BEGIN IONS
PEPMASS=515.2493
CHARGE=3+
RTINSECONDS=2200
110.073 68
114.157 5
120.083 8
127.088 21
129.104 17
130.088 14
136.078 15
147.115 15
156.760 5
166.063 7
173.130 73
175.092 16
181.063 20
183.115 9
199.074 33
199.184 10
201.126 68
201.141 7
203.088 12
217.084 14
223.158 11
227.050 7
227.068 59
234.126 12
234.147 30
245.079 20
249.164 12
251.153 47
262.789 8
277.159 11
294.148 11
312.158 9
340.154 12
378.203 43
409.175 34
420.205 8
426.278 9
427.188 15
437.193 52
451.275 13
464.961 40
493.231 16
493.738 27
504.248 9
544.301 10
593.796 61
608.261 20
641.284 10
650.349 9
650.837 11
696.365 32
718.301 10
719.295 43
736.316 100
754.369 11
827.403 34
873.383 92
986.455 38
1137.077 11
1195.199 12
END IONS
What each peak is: 147.115 is y1+, 234.147 is y2+, 378.203 is y4+, 493.231 is y5+, 608.261 is y6+, 736.316 is y7+, 873.383 is y8+, 437.193 is y8++, 986.455 is y9+, 493.738 is y9++, 593.796 is y11++, 245.079 is b2+, 129.104 is y1-H2O+, 130.088 is y1-NH3+, 718.301 is y7-H2O+, 719.295 is y7-NH3+, 227.068 is b2-H2O+, 340.154 is b3-H2O+, 427.188 is b4-H2O+, 217.084 is a2+, 173.130 is internal LS-CO, 183.115 is internal LS-H2O, 201.126 is internal LS, 223.158 is internal LH-CO, 251.153 is internal LH, 451.275 is internal SILH, 110.073 is immonium H
Match: Q[Deamidated]DLSILHQDDGSSK
Posterior probability: 0.99
Mods: deamidation on Q1
Molecular formula: C63H102N18O27
Precursor mass error: +6.4 ppm
Matched intensity: 68%
Source protein: Homeobox protein PKNOX1 (PKNOX1, P55347)
Residues: 247-260
Taxon: Homo sapiens
Measured neutral mass: 1542.726 Da

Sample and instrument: Sample: Homo sapiens. Dissociation method: HCD.